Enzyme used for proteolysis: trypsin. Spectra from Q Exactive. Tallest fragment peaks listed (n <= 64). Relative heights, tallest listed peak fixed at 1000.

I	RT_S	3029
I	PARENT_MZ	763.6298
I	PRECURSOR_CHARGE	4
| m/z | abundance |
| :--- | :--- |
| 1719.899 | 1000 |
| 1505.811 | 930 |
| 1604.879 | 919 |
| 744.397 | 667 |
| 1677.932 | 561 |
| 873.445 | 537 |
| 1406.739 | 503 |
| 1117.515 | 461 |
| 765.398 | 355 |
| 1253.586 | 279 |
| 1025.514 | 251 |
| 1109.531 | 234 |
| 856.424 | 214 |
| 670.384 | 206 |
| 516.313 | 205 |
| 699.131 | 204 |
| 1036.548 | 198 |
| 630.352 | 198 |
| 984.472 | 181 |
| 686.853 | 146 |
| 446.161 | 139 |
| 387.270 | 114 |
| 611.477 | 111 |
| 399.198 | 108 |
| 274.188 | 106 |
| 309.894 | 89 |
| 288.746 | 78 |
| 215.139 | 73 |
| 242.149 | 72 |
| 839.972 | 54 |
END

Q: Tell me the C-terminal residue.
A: That is arginine (R).

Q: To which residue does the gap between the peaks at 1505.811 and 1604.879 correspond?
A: The gap amounts to 99.068; the matching residue is valine (V) at residue mass 99.068.

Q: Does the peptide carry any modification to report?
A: None.

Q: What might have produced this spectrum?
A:
- SKINQVGNIVHESVVDSQDEENNELVR [confident]

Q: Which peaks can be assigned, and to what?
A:
y2 274.188
y3 387.270
y4 516.313
y5 630.352
y6 744.397
y7 873.445
y9 1117.515
b6 670.384
b13 1406.739
b14 1505.811
b15 1604.879
b16 1719.899
b19(2+) 1025.514
y7-NH3 856.424
y8-H2O 984.472
internal-NQVG 399.198

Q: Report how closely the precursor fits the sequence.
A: The mass error is -0.1 ppm, as the calculated m/z is 763.6299.

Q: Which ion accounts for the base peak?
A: The peak at m/z 1719.899 is the ion b16, which here means the first 16 residues (SKINQVGNIVHESVVD), charge 1+.

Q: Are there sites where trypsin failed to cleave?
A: Missed after K2; count 1.

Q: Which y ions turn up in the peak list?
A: y2, y3, y4, y5, y6, y7 and y9.